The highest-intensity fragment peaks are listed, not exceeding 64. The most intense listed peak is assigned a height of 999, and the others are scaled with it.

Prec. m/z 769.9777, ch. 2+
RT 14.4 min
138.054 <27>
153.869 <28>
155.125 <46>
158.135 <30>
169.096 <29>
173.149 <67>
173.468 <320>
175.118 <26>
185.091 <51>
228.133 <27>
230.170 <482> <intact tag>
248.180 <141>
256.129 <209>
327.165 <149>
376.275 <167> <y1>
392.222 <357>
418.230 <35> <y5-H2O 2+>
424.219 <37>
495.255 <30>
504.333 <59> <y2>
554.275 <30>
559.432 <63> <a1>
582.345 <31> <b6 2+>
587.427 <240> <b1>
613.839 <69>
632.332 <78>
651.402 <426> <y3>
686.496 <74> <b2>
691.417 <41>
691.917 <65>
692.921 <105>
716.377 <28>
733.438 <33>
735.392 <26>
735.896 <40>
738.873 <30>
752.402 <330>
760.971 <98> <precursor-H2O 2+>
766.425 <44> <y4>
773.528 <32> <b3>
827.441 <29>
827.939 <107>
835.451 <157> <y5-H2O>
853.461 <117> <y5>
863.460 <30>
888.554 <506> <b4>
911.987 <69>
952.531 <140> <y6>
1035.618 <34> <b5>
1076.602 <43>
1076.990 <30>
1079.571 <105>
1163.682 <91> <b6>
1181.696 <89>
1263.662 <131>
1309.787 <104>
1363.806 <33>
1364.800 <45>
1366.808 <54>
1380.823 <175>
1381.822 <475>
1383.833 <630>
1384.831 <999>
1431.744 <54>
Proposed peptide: (+229.16)-K(+229.16)VSDFQK(+229.16), very strong, 99%
Modified residues: a TMT 6/10/11-plex tag on the N-terminus, a TMT 6/10/11-plex tag on K1 and a TMT 6/10/11-plex tag on K7
Error: -1.8 ppm
Share of listed intensity explained: 33%
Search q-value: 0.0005
From protein: UTP--glucose-1-phosphate uridylyltransferase (CTHT_0053750, G0SBJ0)
Location: 532-538
Neutral mass: 1537.941 Da

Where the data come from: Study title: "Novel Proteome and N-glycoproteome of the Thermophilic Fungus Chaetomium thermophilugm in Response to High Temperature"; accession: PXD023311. The sample material stems from Thermochaetoides thermophila. Sample details: strain: CGMCC 3.17990; material: mycelium; medium: CCM medium; time: 3 days growth; temperature: 30, 50 and 55 °C mixed in one TMT set; fraction: 16. The proteins were cleaved with trypsin. Note that the data were acquired on Q Exactive Plus with HCD fragmentation.